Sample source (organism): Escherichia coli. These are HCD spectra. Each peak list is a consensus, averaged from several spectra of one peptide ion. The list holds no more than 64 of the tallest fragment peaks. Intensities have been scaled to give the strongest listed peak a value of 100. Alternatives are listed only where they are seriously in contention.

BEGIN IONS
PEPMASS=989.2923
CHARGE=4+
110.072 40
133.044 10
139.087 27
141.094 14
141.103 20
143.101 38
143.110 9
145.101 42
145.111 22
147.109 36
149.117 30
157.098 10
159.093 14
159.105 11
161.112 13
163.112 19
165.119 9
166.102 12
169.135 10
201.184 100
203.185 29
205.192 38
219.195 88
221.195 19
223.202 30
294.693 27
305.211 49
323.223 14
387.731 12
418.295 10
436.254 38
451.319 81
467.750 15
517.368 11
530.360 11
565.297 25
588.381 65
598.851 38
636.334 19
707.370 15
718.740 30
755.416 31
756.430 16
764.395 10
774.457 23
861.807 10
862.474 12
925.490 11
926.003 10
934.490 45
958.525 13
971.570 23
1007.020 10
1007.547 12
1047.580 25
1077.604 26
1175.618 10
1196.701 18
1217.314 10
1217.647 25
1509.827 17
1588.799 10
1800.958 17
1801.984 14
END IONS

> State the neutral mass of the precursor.
3953.140 Da, from (m/z − 1.00728) × 4.

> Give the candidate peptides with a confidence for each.
- [+304.2054]-MEAAGK[+304.2054]PTDK[+304.2054]PN[+0.9840]LVC[+57.0215]GPVQIC[+57.0215]WHK[+304.2054] (prob. 99%)

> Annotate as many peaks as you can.
451.319 (y1) | 588.381 (y2) | 294.693 (y2 2+) | 774.457 (y3) | 387.731 (y3 2+) | 934.490 (y4) | 467.750 (y4 2+) | 1047.580 (y5) | 1175.618 (y6) | 1588.799 (y10) | 1800.958 (y12) | 1007.020 (y14 2+) | 436.254 (b1) | 565.297 (b2) | 636.334 (b3) | 707.370 (b4) | 764.395 (b5) | 1196.701 (b6) | 598.851 (b6 2+) | 1509.827 (b9) | 755.416 (b9 2+) | 971.570 (b10 2+) | 1077.604 (b12 2+) | 718.740 (b12 3+) | 756.430 (b13 3+) | 861.807 (b16 3+) | 1007.547 (b20 3+) | 530.360 (K[+304.2054]P internal) | 958.525 (PTDK[+304.2054]PN[+0.9840] internal) | 110.072 (Imm-H) | 133.044 (Imm-C(cam)) | 159.093 (Imm-W) | 305.211 (whole tag) | 1801.984 (y12 13C)

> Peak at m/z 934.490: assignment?
The peak at m/z 934.490 belongs to y4, i.e. the last 4 residues (CWHK), charge 1+.

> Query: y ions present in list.
y1, y2, y3, y4, y5, y6, y10, y12 and y14.

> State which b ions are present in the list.
b1, b2, b3, b4, b5, b6, b9, b10, b12, b13, b16 and b20.

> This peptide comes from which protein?
Glutamate decarboxylase alpha (gadA, P69908), residues 145 to 168; number of other genes with the same peptide: 1.